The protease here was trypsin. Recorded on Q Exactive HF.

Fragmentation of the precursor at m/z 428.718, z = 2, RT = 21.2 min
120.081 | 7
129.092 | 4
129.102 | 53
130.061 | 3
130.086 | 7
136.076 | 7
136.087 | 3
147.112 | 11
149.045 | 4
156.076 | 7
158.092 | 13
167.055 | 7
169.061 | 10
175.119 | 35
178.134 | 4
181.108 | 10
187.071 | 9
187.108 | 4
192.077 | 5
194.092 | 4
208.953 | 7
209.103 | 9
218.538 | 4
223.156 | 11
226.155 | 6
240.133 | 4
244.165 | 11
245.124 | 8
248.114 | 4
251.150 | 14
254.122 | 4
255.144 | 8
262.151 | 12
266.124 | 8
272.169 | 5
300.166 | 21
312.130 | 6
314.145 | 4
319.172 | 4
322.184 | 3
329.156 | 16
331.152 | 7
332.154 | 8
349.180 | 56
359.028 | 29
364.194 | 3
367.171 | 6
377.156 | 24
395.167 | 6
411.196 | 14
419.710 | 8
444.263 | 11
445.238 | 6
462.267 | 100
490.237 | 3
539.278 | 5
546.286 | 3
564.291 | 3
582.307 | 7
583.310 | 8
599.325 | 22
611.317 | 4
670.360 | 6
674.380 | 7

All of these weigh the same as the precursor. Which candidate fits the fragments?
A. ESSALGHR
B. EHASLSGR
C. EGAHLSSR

EGAHLSSR (C).

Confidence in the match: 0.99
Annotated peaks:
158.092	y1-NH3
169.061	b2-H2O
175.119	y1
181.108	int. AH-CO
187.071	b2
209.103	int. AH
223.156	int. HL-CO
245.124	y2-NH3
251.150	int. HL
262.151	y2
266.124	int. GAH
300.166	y5²⁺
322.184	int. AHL
332.154	y3-NH3
349.180	y3
364.194	y7²⁺
367.171	a4
377.156	b4-H2O
395.167	b4
419.710	prec-H2O²⁺
445.238	y4-NH3
462.267	y4
490.237	b5-H2O
599.325	y5
670.360	y6